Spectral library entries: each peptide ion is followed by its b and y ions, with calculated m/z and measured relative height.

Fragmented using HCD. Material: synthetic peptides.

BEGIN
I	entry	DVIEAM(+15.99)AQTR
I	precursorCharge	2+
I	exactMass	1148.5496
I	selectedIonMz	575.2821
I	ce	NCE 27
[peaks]
175.119/16 (y1)
215.103/100 (b2)
276.167/14 (y2)
328.187/32 (b3)
347.171/5 (y6++)
404.225/9 (y3)
457.229/11 (b4)
468.234/20 (y8++)
475.262/22 (y4)
528.266/6 (b5)
622.298/26 (y5)
693.335/51 (y6)
822.377/41 (y7)
935.461/14 (y8)
END

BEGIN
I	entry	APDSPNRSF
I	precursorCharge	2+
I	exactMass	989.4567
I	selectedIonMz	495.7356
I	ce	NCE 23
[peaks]
166.086/2 (y1)
169.097/12 (b2)
253.118/3 (y2)
284.124/11 (b3)
310.661/4 (y5++)
369.680/2 (b7++)
371.156/16 (b4)
411.691/2 (y7++)
413.196/5 (b8++)
460.217/100 (y8++)
523.262/2 (y4)
620.315/31 (y5)
707.347/18 (y6)
738.353/2 (b7)
822.374/30 (y7)
825.385/2 (b8)
919.427/3 (y8)
END

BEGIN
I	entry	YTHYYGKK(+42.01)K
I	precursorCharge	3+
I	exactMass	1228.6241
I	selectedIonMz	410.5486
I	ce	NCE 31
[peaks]
147.113/37 (y1)
251.671/9 (y4++)
265.118/8 (b2)
317.218/87 (y2)
333.203/10 (y5++)
402.177/38 (b3)
414.734/18 (y6++)
445.313/15 (y3)
483.264/90 (y7++)
502.335/60 (y4)
533.788/55 (y8++)
565.241/4 (b4)
665.398/68 (y5)
828.461/100 (y6)
END